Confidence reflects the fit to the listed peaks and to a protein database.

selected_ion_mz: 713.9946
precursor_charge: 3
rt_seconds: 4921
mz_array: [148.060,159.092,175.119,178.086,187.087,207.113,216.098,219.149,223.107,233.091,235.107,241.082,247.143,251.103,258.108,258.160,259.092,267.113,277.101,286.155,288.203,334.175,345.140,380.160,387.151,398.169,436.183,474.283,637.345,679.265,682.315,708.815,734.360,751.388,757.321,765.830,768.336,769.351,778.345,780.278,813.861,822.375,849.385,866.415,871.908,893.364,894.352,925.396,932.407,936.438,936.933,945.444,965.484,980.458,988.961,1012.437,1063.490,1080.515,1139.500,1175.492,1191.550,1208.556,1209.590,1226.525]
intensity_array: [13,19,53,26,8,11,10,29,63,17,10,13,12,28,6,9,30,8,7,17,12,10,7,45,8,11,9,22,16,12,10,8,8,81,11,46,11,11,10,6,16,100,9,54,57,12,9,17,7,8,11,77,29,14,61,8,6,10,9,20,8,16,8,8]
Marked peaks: [(175.119, "y1"), (288.203, "y2"), (474.283, "y3"), (637.345, "y4"), (751.388, "y5"), (866.415, "y6"), (965.484, "y7"), (1080.515, "y8"), (1208.556, "y9"), (708.815, "y11²⁺"), (765.830, "y12²⁺"), (822.375, "y13²⁺"), (871.908, "y14²⁺"), (945.444, "y15²⁺"), (988.961, "y16²⁺"), (251.103, "b2"), (398.169, "b3"), (932.407, "b8"), (1175.492, "b10"), (734.360, "y5-NH3"), (849.385, "y6-NH3"), (1063.490, "y8-NH3"), (1191.550, "y9-NH3"), (757.321, "y12-NH3²⁺"), (813.861, "y13-NH3²⁺"), (936.438, "y15-H2O²⁺"), (936.933, "y15-NH3²⁺"), (233.091, "b2-H2O"), (380.160, "b3-H2O"), (223.107, "a2"), (207.113, "int. SF-CO"), (219.149, "int. FV-CO"), (235.107, "int. SF"), (247.143, "int. FV"), (334.175, "int. SFV"), (436.183, "int. LNAD[Cation:Na]"), (159.092, "imm W")]
Matches:
  YSFVLNADQDVDNYWIR plus a sodium ion in place of a proton (+21.982 Da), site not determined, probability 0.90
Neutral mass: 2138.962 Da

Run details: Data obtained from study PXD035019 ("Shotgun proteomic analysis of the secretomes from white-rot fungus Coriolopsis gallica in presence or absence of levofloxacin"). The sample analysed here came from Coriolopsis gallica. Sample details: strain: CLBE55 (BRFM 3473); material: culture supernatant (secretome); medium: M7 medium with 300 µM CuSO4. Digestion was done with trypsin. Data were collected on Q Exactive HF.